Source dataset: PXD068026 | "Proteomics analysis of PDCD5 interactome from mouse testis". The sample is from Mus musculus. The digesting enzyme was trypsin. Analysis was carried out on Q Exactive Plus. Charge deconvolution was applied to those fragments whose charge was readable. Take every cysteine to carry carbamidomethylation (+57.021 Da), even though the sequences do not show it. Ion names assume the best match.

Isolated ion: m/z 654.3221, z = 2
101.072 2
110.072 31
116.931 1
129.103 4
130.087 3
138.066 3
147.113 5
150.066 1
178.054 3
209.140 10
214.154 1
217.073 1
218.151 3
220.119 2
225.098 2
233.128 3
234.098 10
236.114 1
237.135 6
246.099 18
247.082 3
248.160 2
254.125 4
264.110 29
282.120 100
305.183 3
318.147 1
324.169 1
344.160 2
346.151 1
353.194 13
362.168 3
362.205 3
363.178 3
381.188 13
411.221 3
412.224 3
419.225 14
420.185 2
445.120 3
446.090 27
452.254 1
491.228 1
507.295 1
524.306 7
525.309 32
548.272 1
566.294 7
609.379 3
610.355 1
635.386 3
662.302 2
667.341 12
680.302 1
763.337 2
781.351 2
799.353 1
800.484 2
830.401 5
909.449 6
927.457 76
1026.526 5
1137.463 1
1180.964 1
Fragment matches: {"110.072": "Imm-H", "129.103": "y1-H2O", "130.087": "y1-NH3", "147.113": "y1", "209.140": "internal-HV-CO", "225.098": "internal-SH", "237.135": "internal-HV", "248.160": "y2", "254.125": "a3", "264.110": "b3-H2O", "282.120": "b3", "305.183": "y3", "324.169": "internal-SHV", "344.160": "internal-PYT-H2O", "353.194": "a4", "362.168": "internal-PYT", "362.205": "y4", "363.178": "b4-H2O", "381.188": "b4", "419.225": "y5", "566.294": "y6", "667.341": "y7", "830.401": "y8", "909.449": "y9-H2O", "927.457": "y9", "1026.526": "y10"}
ID: GSHVPYTFGGGTK
Probability: 99%
Molecular formula: C59H86N16O18; Mass error: -0.7 ppm; Neutral mass: 1306.630 Da; Residues the ladder does not order: G1-H3